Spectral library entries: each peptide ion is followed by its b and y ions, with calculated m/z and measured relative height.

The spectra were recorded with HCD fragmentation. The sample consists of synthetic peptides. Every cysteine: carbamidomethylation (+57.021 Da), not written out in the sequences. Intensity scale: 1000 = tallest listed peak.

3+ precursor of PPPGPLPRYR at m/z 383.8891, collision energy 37
MZ 175.119 i 130 annotation y(1) | MZ 195.113 i 40 annotation b(2) | MZ 296.172 i 40 annotation y(4)++ | MZ 338.182 i 40 annotation y(2) |
MZ 349.187 i 40 annotation b(4) | MZ 352.714 i 10 annotation y(5)++ | MZ 401.240 i 180 annotation y(6)++ | MZ 429.751 i 350 annotation y(7)++ |
MZ 478.277 i 1000 annotation y(8)++ | MZ 526.804 i 60 annotation y(9)++ | MZ 591.336 i 110 annotation y(4) | MZ 704.420 i 20 annotation y(5) |
MZ 801.473 i 30 annotation y(6) | MZ 858.494 i 80 annotation y(7) | MZ 955.547 i 40 annotation y(8)

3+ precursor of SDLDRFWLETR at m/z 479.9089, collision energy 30
MZ 175.119 i 70 annotation y(1) | MZ 203.066 i 140 annotation b(2) | MZ 276.167 i 260 annotation y(2) | MZ 405.209 i 190 annotation y(3) |
MZ 504.275 i 190 annotation y(7)++ | MZ 518.293 i 240 annotation y(4) | MZ 561.788 i 340 annotation y(8)++ | MZ 587.278 i 30 annotation b(5) |
MZ 618.330 i 1000 annotation y(9)++ | MZ 675.844 i 310 annotation y(10)++ | MZ 704.373 i 60 annotation y(5) | MZ 734.347 i 70 annotation b(6) |
MZ 851.441 i 30 annotation y(6) | MZ 920.426 i 50 annotation b(7)

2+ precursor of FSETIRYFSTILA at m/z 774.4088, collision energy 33
MZ 203.139 i 830 annotation y(2) | MZ 235.108 i 180 annotation b(2) | MZ 364.150 i 70 annotation b(3) | MZ 449.227 i 60 annotation b(7)++ |
MZ 465.198 i 60 annotation b(4) | MZ 522.761 i 110 annotation b(8)++ | MZ 616.801 i 40 annotation b(10)++ | MZ 734.383 i 200 annotation b(6) |
MZ 897.446 i 170 annotation b(7) | MZ 970.536 i 70 annotation y(8) | MZ 1044.515 i 200 annotation b(8) | MZ 1083.620 i 80 annotation y(9) |
MZ 1131.547 i 130 annotation b(9) | MZ 1184.667 i 60 annotation y(10) | MZ 1232.595 i 1000 annotation b(10) | MZ 1313.710 i 50 annotation y(11) |
MZ 1345.679 i 710 annotation b(11)

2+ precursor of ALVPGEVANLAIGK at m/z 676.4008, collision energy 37
MZ 147.113 i 120 annotation y(1) | MZ 185.128 i 1000 annotation b(2) | MZ 204.134 i 330 annotation y(2) | MZ 284.197 i 70 annotation b(3) |
MZ 317.218 i 190 annotation y(3) | MZ 388.255 i 180 annotation y(4) | MZ 501.340 i 100 annotation y(5) | MZ 534.806 i 300 annotation y(11)++ |
MZ 615.382 i 130 annotation y(6) | MZ 686.420 i 310 annotation y(7) | MZ 785.488 i 190 annotation y(8) | MZ 914.531 i 100 annotation y(9) |
MZ 971.552 i 380 annotation y(10) | MZ 1068.605 i 330 annotation y(11)

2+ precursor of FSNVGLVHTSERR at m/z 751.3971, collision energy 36
MZ 175.119 i 1000 annotation y(1) | MZ 235.108 i 143 annotation b(2) | MZ 331.220 i 381 annotation y(2) | MZ 349.151 i 428 annotation b(3) |
MZ 393.204 i 95 annotation y(6)++ | MZ 442.738 i 95 annotation y(7)++ | MZ 527.791 i 286 annotation y(9)++ | MZ 577.325 i 143 annotation y(10)++ |
MZ 634.347 i 95 annotation y(11)++ | MZ 648.342 i 95 annotation y(5) | MZ 677.863 i 143 annotation y(12)++ | MZ 785.401 i 333 annotation y(6) |
MZ 854.452 i 95 annotation b(8) | MZ 884.470 i 143 annotation y(7) | MZ 1054.575 i 333 annotation y(9) | MZ 1327.675 i 143 annotation b(12)

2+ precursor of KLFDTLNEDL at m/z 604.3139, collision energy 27
MZ 132.102 i 690 annotation y(1) | MZ 242.186 i 140 annotation b(2) | MZ 247.129 i 840 annotation y(2) | MZ 359.710 i 40 annotation b(6)++ |
MZ 376.171 i 100 annotation y(3) | MZ 389.255 i 270 annotation b(3) | MZ 416.732 i 30 annotation b(7)++ | MZ 481.253 i 120 annotation b(8)++ |
MZ 490.214 i 130 annotation y(4) | MZ 504.282 i 280 annotation b(4) | MZ 538.767 i 130 annotation b(9)++ | MZ 603.298 i 30 annotation y(5) |
MZ 605.329 i 290 annotation b(5) | MZ 704.346 i 30 annotation y(6) | MZ 718.413 i 660 annotation b(6) | MZ 832.456 i 520 annotation b(7) |
MZ 961.499 i 590 annotation b(8) | MZ 1076.526 i 1000 annotation b(9)

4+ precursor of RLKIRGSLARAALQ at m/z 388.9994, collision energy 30
MZ 147.076 i 140 annotation y(1) | MZ 260.160 i 10 annotation y(2) | MZ 334.240 i 30 annotation b(5)++ | MZ 384.588 i 180 annotation b(10)+++ |
MZ 408.267 i 200 annotation b(11)+++ | MZ 431.946 i 1000 annotation b(12)+++ | MZ 469.640 i 410 annotation b(13)+++ | MZ 498.327 i 20 annotation b(9)++ |
MZ 611.896 i 20 annotation b(11)++ | MZ 647.415 i 60 annotation b(12)++

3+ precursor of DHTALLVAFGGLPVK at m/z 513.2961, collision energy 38
MZ 147.113 i 210 annotation y(1) | MZ 246.181 i 80 annotation y(2) | MZ 253.093 i 210 annotation b(2) | MZ 343.234 i 1000 annotation y(3) |
MZ 354.141 i 150 annotation b(3) | MZ 359.218 i 50 annotation y(7)++ | MZ 375.711 i 10 annotation b(7)++ | MZ 425.178 i 390 annotation b(4) |
MZ 456.318 i 40 annotation y(4) | MZ 513.340 i 130 annotation y(5) | MZ 538.262 i 630 annotation b(5) | MZ 570.361 i 500 annotation y(6) |
MZ 651.346 i 470 annotation b(6) | MZ 717.429 i 210 annotation y(7) | MZ 750.414 i 100 annotation b(7) | MZ 788.466 i 150 annotation y(8) |
MZ 821.452 i 40 annotation b(8) | MZ 887.535 i 20 annotation y(9)

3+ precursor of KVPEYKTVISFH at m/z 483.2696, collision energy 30
MZ 156.077 i 512 annotation y(1) | MZ 228.171 i 131 annotation b(2) | MZ 303.145 i 119 annotation y(2) | MZ 390.177 i 322 annotation y(3) |
MZ 416.240 i 24 annotation y(7)++ | MZ 454.266 i 36 annotation b(4) | MZ 497.771 i 83 annotation y(8)++ | MZ 503.261 i 262 annotation y(4) |
MZ 562.293 i 48 annotation y(9)++ | MZ 602.330 i 226 annotation y(5) | MZ 610.819 i 1000 annotation y(10)++ | MZ 617.329 i 36 annotation b(5) |
MZ 660.353 i 83 annotation y(11)++ | MZ 703.377 i 238 annotation y(6) | MZ 745.424 i 36 annotation b(6) | MZ 831.472 i 95 annotation y(7) |
MZ 994.536 i 95 annotation y(8) | MZ 1123.578 i 24 annotation y(9)

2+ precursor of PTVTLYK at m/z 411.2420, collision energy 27
MZ 147.113 i 340 annotation y(1) | MZ 199.108 i 280 annotation b(2) | MZ 298.176 i 60 annotation b(3) | MZ 310.176 i 340 annotation y(2) |
MZ 399.224 i 110 annotation b(4) | MZ 512.308 i 80 annotation b(5) | MZ 524.308 i 300 annotation y(4) | MZ 623.376 i 630 annotation y(5) |
MZ 675.371 i 20 annotation b(6) | MZ 724.424 i 1000 annotation y(6)

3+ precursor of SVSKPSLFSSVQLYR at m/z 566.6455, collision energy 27
MZ 175.119 i 100 annotation y(1) | MZ 187.108 i 320 annotation b(2) | MZ 274.140 i 30 annotation b(3) | MZ 290.166 i 50 annotation y(4)++ |
MZ 338.182 i 230 annotation y(2) | MZ 339.700 i 90 annotation y(5)++ | MZ 350.205 i 20 annotation b(7)++ | MZ 383.216 i 30 annotation y(6)++ |
MZ 402.235 i 30 annotation b(4) | MZ 423.740 i 80 annotation b(8)++ | MZ 426.732 i 50 annotation y(7)++ | MZ 451.266 i 350 annotation y(3) |
MZ 467.256 i 40 annotation b(9)++ | MZ 500.267 i 40 annotation y(8)++ | MZ 579.325 i 1000 annotation y(4) | MZ 586.320 i 30 annotation b(6) |
MZ 624.335 i 10 annotation b(12)++ | MZ 648.851 i 130 annotation y(11)++ | MZ 678.393 i 270 annotation y(5) | MZ 680.877 i 10 annotation b(13)++ |
MZ 699.404 i 410 annotation b(7) | MZ 712.898 i 10 annotation y(12)++ | MZ 756.414 i 330 annotation y(13)++ | MZ 765.425 i 300 annotation y(6) |
MZ 846.472 i 130 annotation b(8) | MZ 852.457 i 390 annotation y(7) | MZ 933.504 i 50 annotation b(9) | MZ 999.526 i 60 annotation y(8) |
MZ 1020.536 i 70 annotation b(10) | MZ 1119.604 i 20 annotation b(11) | MZ 1296.695 i 40 annotation y(11)

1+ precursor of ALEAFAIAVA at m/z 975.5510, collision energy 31
MZ 185.128 i 360 annotation b(2) | MZ 189.123 i 40 annotation y(2) | MZ 260.160 i 20 annotation y(3) | MZ 314.171 i 570 annotation b(3) |
MZ 385.208 i 570 annotation b(4) | MZ 532.277 i 520 annotation b(5) | MZ 603.314 i 1000 annotation b(6) | MZ 716.398 i 200 annotation b(7) |
MZ 787.435 i 80 annotation b(8)

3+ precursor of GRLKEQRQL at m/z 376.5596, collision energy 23
MZ 132.102 i 231 annotation y(1) | MZ 214.130 i 385 annotation b(2) | MZ 228.158 i 154 annotation b(4)++ | MZ 292.679 i 692 annotation b(5)++ |
MZ 327.214 i 385 annotation b(3) | MZ 401.233 i 154 annotation y(6)++ | MZ 416.262 i 461 annotation y(3) | MZ 434.759 i 385 annotation b(7)++ |
MZ 455.309 i 846 annotation b(4) | MZ 457.775 i 308 annotation y(7)++ | MZ 498.789 i 692 annotation b(8)++ | MZ 544.320 i 1000 annotation y(4) |
MZ 584.352 i 77 annotation b(5) | MZ 673.363 i 539 annotation y(5)

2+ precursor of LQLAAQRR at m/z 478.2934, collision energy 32
MZ 175.119 i 1000 annotation y(1) | MZ 242.150 i 840 annotation b(2) | MZ 301.180 i 50 annotation y(5)++ | MZ 331.220 i 40 annotation y(2) |
MZ 355.234 i 80 annotation b(3) | MZ 357.722 i 170 annotation y(6)++ | MZ 421.751 i 370 annotation y(7)++ | MZ 459.279 i 30 annotation y(3) |
MZ 601.353 i 240 annotation y(5) | MZ 714.437 i 320 annotation y(6) | MZ 781.468 i 100 annotation b(7) | MZ 842.495 i 50 annotation y(7)